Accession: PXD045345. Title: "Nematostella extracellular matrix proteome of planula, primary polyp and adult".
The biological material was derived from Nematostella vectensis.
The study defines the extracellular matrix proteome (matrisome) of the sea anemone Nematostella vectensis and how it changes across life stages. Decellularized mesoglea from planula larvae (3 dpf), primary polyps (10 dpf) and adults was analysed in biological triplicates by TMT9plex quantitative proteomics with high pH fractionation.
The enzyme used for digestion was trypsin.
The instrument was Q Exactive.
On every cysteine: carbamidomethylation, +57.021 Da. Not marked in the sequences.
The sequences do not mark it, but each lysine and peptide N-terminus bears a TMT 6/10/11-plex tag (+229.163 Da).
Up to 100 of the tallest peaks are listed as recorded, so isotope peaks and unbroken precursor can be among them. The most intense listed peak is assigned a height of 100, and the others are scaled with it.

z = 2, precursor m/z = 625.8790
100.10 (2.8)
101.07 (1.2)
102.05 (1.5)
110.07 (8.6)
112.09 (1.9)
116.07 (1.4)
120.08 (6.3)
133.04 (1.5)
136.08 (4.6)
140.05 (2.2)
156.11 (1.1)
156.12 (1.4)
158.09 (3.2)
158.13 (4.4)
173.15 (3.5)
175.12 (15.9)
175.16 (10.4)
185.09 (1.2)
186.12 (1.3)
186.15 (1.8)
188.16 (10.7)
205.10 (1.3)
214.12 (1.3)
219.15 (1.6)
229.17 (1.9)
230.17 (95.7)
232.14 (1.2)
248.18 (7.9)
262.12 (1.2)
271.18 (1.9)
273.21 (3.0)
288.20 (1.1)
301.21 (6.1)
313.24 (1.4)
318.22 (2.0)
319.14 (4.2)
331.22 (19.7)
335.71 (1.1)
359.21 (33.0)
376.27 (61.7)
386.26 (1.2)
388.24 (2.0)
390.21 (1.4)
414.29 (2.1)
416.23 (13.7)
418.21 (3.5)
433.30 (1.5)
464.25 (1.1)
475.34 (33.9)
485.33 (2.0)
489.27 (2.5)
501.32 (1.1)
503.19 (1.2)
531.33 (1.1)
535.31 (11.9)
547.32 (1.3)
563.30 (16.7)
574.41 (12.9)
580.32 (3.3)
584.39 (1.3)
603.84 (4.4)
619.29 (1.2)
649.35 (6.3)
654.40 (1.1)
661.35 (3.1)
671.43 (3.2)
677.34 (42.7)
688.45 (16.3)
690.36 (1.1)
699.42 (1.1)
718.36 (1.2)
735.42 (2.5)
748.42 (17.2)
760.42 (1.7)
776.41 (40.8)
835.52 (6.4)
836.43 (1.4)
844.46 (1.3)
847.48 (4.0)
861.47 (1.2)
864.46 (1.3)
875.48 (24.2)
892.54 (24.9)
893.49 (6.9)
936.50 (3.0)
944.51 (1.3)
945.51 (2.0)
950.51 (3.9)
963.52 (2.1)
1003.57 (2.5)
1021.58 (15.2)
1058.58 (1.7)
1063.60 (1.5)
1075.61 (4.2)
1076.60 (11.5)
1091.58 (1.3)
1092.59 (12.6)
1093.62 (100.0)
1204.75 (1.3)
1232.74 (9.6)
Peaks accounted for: y1 +K = 376.27, y2 +V = 475.34, y3 +V = 574.41, y4 +N = 688.45, y5 +F = 835.52, y6 +G = 892.54, b1 +E = 359.21, b2 +G = 416.23, b3 +F = 563.30, b4 +N = 677.34, b5 +V = 776.41, b6 +V = 875.48, y4-NH3 = 671.43, a1 = 331.22, a2 = 388.24, a3 = 535.31, a4 = 649.35, a5 = 748.42, a6 = 847.48, NV-CO internal = 186.12, GF internal = 205.10, NV internal = 214.12, FN internal = 262.12, GFN internal = 319.14, GFNV internal = 418.21, E immonium = 102.05, F immonium = 120.08, intact tag = 230.17
Sequences that fit:
  EGFNVVK: near certain
Elemental formula: C52[13C]8H97N11[15N]2O15
Precursor mass error: -0.1 ppm
Share of listed intensity explained: 60%
Bonds covered: 6 of 6
Protein match: Fibrinogen C-terminal domain-containing protein (NEMVEDRAFT_v1g248548, A7T1U4)
Location: 283-289
Observed mass: 1249.743 Da
Residues the ladder does not order: none